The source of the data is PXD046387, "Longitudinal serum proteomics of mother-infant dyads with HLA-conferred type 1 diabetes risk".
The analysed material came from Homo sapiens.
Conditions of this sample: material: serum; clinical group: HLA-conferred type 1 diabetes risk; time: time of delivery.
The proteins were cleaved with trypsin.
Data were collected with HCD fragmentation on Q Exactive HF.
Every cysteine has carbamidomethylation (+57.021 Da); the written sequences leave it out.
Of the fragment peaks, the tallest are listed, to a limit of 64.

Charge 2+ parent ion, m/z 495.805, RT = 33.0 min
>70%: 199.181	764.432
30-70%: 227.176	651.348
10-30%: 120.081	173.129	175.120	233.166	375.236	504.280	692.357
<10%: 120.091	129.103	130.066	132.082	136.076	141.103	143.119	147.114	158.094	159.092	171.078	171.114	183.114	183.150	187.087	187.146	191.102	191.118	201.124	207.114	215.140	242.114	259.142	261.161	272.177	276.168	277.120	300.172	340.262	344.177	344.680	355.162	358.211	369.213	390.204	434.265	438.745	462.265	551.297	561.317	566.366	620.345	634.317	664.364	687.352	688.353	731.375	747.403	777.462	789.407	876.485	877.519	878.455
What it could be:
1) LLILEYAR [60%]
2) other [40%]
Peak annotations:
175.12,y1+
651.35,y5+
764.43,y6+
877.52,y7+
227.18,b2+
340.26,b3+
158.09,y1-NH3+
634.32,y5-NH3+
747.40,y6-NH3+
199.18,a2+
136.08,imm. Y